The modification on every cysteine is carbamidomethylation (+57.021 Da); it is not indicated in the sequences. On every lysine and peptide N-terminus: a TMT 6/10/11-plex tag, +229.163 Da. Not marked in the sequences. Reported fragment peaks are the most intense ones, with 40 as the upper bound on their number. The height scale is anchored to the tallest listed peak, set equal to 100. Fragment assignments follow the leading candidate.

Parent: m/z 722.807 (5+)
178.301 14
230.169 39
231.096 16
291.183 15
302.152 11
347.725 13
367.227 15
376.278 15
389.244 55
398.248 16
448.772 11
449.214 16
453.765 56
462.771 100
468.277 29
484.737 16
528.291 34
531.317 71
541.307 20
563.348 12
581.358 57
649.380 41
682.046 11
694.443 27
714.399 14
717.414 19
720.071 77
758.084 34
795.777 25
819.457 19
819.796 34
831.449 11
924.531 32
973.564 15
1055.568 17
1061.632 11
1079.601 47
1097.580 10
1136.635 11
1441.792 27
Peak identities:
m/z 230.169: cleaved tag
m/z 231.096: int TE
m/z 291.183: b3++
m/z 302.152: int MVA
m/z 347.725: b4++
m/z 367.227: b1
m/z 389.244: b5-H2O++
m/z 398.248: b5++
m/z 453.765: b6-H2O++
m/z 462.771: b6++
m/z 468.277: b2
m/z 528.291: b7++
m/z 531.317: y7++
m/z 541.307: y5
m/z 563.348: b3-H2O
m/z 581.358: b3
m/z 649.380: y13+++
m/z 694.443: b4
m/z 717.414: int PDFK
m/z 720.071: y15+++
m/z 758.084: y16+++
m/z 795.777: y17+++
m/z 819.457: y18+++
m/z 819.796: y18+++ isotope
m/z 924.531: b6
m/z 973.564: y13++
m/z 1055.568: b7
m/z 1061.632: y7
m/z 1079.601: y15++
m/z 1136.635: y16++
m/z 1441.792: y11
Assignment: HTLITEMVALNPDFKPPADYKPPATR, probability 0.99
Calculated mass: 3608.9997 Da
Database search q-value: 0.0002
Protein: Splicing factor 1 (Sf1, Q64213)
Taxon: Mus musculus

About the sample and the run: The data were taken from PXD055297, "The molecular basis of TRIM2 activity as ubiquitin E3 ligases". The study covers Homo sapiens and Mus musculus. Experimental condition: method: TMT isobaric labelling, high pH reversed-phase fractionation, nanoLC-MS/MS DDA; fraction: fraction 7. The digest was prepared with trypsin. Tandem mass spectra were obtained by HCD.